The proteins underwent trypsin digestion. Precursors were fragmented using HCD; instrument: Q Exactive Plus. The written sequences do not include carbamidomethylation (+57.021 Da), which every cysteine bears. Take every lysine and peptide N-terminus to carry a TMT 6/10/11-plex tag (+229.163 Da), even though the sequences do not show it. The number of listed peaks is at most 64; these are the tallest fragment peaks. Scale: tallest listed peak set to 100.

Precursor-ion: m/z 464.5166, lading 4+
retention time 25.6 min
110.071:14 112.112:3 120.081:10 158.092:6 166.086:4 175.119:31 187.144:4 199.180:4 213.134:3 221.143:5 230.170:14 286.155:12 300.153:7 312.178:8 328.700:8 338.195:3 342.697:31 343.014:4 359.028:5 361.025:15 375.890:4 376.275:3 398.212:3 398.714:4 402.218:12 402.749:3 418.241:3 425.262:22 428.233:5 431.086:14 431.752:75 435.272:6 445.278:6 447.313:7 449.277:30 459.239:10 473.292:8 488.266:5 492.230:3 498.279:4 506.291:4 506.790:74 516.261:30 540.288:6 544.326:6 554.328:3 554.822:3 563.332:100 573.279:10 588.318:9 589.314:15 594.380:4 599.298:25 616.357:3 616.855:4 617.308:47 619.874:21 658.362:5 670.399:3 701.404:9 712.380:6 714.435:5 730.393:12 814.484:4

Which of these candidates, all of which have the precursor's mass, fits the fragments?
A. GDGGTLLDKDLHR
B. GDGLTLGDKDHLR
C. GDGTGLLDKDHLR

A, GDGGTLLDKDLHR.

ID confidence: confident
Annotated peaks: y7^2 = 563.332, y6^2 = 506.790, b5 = 617.308, y1 = 175.119, y5^2 = 449.277, b4 = 516.261, b5-18 = 599.298, y3 = 425.262, y8^2 = 619.874, a5 = 589.314, intact tag = 230.170, imm. H = 110.071, b6 = 730.393, b2 = 402.218, b3 = 459.239, internal LDKD = 701.404, internal DKD = 588.318, internal DK = 473.292, y2 = 312.178, y4 = 540.288, b6-18 = 712.380, y1-17 = 158.092, a4 = 488.266, y7^3 = 375.890, y6-17^2 = 498.279, y7-17^2 = 554.822, y7-18^2 = 554.328, y3^2 = 213.134, y6^3 = 338.195, y9^2 = 670.399